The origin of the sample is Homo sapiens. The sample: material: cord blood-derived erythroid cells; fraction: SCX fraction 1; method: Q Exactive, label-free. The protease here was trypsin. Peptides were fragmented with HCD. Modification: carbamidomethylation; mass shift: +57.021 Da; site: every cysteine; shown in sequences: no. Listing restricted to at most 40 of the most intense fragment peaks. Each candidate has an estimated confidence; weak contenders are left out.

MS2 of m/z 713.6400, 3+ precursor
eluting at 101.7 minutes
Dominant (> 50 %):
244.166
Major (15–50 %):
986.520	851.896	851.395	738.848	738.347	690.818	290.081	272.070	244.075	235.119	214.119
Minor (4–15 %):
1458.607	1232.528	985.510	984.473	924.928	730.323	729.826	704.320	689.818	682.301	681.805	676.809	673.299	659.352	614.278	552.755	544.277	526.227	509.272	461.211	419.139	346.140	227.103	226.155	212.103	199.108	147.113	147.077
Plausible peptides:
1. ECFPEPHQETGGPQGQDPK picked at isotope +1 (75%)
2. ECFPEPHQ[Deamidated]ETGGPQGQDPK (10%)
Either deamidation, or the instrument picked a heavier isotope.
Species: Homo sapiens | Precursor neutral mass: 2137.898 Da (M+1 peak)
Ions assigned (first sequence): {"y1": 147.113, "int PE-CO": 199.108, "int GGP": 212.103, "y2-H2O": 226.155, "int PE": 227.103, "int PH": 235.119, "y2": 244.166, "b2-H2O": 272.070, "b2": 290.081, "b3-H2O": 419.139, "int PEPH": 461.211, "int PQGQD": 526.227, "y5": 544.277, "y13 2+": 689.818, "y14-NH3 2+": 729.826, "y14-NH3 2+ isotope": 730.323, "y14 2+": 738.347, "y14 2+ isotope": 738.848, "y16 2+": 851.395, "y16 2+ isotope": 851.896, "y17 2+": 924.928, "y10": 984.473}